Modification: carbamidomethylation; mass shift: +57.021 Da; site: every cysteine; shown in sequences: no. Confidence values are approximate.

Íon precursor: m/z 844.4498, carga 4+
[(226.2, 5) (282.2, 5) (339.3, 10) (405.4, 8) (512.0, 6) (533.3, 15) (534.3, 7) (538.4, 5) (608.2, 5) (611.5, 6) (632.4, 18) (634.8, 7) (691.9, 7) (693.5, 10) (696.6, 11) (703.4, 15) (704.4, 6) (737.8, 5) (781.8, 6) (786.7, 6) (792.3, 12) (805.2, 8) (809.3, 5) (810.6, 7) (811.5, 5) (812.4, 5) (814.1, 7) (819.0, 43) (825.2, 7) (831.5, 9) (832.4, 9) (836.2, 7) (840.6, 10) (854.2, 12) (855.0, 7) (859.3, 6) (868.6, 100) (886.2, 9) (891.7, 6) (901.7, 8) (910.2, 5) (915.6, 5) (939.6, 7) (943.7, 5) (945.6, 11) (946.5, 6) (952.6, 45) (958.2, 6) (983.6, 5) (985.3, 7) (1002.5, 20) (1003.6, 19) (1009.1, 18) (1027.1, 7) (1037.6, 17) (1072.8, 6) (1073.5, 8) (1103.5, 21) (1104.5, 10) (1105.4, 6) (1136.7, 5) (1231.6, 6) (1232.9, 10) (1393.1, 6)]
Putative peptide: GANKLWQLLHTEPFVPALGAQTGNQAVQMVR (99%)
Mods: none; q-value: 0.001; Species: Caenorhabditis elegans; Residues the ladder does not order: G1-L8, L9-E12, P13-G19, T22-G23, M29-R31
Peak assignments: 405.4 = y_3; 533.3 = y_4; 632.4 = y_5; 703.4 = y_6; 831.5 = y_7; 945.6 = y_8; 1103.5 = y_10; 1231.6 = y_11; 1232.9 = y_23++; 696.6 = b_12++; 1037.6 = b_19++; 1072.8 = b_20++; 1136.7 = b_21++; 226.2 = b_3-NH3; 1002.5 = y_9 or y_27+++; 534.3 = y_4 M+1; 704.4 = y_6 M+1; 946.5 = y_8 M+1; 1104.5 = y_10 M+1

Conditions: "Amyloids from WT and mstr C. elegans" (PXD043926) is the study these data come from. Source organism: Caenorhabditis elegans. Recorded for this sample: strain: N2; genotype: wild type; material: whole worms; time: young adult; extract: amyloid enrichment (water-recovered, NaCl-precipitated insoluble fraction). enzyme=trypsin. Acquisition details: instrument Orbitrap Fusion Lumos, fragmentation HCD. Low-resolution MS/MS; allow 0.5 m/z on fragment masses.